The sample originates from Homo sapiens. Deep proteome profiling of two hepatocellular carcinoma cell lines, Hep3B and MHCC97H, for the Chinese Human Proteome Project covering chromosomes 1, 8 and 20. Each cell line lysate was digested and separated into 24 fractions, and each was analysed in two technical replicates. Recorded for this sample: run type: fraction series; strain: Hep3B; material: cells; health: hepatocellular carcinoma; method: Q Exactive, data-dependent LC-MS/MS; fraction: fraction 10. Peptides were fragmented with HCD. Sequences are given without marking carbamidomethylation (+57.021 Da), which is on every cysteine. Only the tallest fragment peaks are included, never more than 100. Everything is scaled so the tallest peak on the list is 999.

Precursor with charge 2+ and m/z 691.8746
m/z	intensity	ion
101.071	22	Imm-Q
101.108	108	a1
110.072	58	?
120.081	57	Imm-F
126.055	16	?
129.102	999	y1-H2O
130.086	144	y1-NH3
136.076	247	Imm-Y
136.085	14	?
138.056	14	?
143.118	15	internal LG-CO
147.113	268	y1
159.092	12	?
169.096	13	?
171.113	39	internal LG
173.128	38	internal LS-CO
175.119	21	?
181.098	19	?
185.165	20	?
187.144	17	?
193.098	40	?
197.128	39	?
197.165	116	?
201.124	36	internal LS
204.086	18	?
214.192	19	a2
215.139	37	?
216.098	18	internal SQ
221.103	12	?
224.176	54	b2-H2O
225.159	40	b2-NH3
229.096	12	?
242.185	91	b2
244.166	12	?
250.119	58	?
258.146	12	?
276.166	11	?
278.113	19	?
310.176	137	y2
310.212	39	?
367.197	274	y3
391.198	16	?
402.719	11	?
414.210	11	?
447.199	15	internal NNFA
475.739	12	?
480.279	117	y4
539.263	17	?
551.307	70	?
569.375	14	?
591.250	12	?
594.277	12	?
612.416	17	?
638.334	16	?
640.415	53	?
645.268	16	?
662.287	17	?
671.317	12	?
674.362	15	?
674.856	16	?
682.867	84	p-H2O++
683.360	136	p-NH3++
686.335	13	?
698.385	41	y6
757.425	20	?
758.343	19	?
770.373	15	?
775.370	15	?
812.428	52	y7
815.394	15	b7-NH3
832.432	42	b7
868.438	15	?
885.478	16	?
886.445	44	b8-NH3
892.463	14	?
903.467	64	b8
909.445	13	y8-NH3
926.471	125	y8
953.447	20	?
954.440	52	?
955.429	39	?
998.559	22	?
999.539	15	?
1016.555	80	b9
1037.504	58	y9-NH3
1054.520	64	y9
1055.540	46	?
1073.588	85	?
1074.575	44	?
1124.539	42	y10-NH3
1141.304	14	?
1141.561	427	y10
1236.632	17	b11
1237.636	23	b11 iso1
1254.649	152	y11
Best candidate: KLSQNNFALGYK 0.99
Modified residues: none
Formula: C63H99N17O18
Theoretical neutral mass: 1381.7354 Da
Intensity explained: 75%
Species: Homo sapiens
Residues whose order the peaks leave open: none